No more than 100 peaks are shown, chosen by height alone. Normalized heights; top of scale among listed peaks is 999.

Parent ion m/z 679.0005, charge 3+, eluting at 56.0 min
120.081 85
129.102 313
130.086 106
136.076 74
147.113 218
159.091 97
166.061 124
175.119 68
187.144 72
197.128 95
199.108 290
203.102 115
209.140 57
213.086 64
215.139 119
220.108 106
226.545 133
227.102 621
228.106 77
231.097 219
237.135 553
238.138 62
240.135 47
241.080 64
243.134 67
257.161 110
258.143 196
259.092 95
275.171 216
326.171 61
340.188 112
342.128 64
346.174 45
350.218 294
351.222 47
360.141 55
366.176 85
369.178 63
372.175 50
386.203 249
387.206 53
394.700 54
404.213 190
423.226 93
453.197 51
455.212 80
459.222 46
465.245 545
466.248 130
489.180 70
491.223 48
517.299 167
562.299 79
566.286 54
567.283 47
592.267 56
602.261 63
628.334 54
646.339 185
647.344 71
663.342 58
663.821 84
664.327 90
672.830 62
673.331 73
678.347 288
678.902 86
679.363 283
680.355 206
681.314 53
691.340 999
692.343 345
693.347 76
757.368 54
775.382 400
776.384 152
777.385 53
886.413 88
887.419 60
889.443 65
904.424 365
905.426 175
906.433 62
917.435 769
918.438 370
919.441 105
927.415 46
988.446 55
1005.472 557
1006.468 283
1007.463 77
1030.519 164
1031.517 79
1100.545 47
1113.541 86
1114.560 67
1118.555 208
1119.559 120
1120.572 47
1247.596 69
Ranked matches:
1. VHIDPEPELTEEEIEQK | secure
Modified residues: none; Elemental formula: C88H139N21O34; Cleavages seen: 15 of 16; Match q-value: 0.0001; Taxon: Fervidobacterium pennivorans; Observed mass: 2033.980 Da
Fragment ions: 129.102: y1-H2O, 130.086: y1-NH3, 147.113: y1, 187.144: internal-LT-CO, 197.128: internal-LT-H2O, 199.108: internal-PE-CO, 203.102: internal-TE-CO, 209.140: a2, 213.086: internal-DP, 215.139: internal-LT, 227.102: internal-PE, 228.106: internal-PE 13C, 231.097: internal-TE, 237.135: b2, 238.138: b2 13C, 241.080: internal-EE-H2O, 243.134: internal-EL, 257.161: y2-H2O, 258.143: y2-NH3, 259.092: internal-EE, 275.171: y2, 326.171: internal-IDP, 340.188: internal-PEL, 342.128: internal-DPE, 346.174: b6^2, 350.218: b3, 351.222: b3 13C, 360.141: internal-TEE, 366.176: internal-HID, 372.175: internal-EEI, 386.203: y3-H2O, 387.206: y3-H2O 13C, 394.700: b7^2, 404.213: y3, 453.197: internal-PEPE, 455.212: internal-IDPE, 459.222: b8^2, 465.245: b4, 466.248: b4 13C, 489.180: internal-TEEE, 517.299: y4, 562.299: b5, 566.286: b10^2, 628.334: y5-H2O, 646.339: y5, 647.344: y5 13C, 663.342: a6, 663.821: y11-H2O^2, 664.327: y11-H2O^2 13C, 672.830: y11^2, 673.331: precursor-NH3^3, 691.340: b6, 692.343: b6 13C, 693.347: b6 13C2, 757.368: y6-H2O, 775.382: y6, 776.384: y6 13C, 777.385: y6 13C2, 886.413: y7-H2O, 887.419: y7-H2O 13C, 889.443: a8, 904.424: y7, 905.426: y7 13C, 906.433: y7 13C2, 917.435: b8, 918.438: b8 13C, 919.441: b8 13C2, 988.446: y8-NH3, 1005.472: y8, 1006.468: y8 13C, 1007.463: y8 13C2, 1030.519: b9, 1031.517: b9 13C, 1100.545: y9-H2O, 1118.555: y9, 1119.559: y9 13C, 1120.572: y9 13C2, 1247.596: y10

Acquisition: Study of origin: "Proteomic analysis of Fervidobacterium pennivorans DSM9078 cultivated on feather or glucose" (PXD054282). In terms of species, the sample is from Fervidobacterium pennivorans DSM 9078. Conditions of this sample: strain: DSM 9078; genome: CP003260. Protease: trypsin. The experiment used Orbitrap Exploris 480 as its mass spectrometer.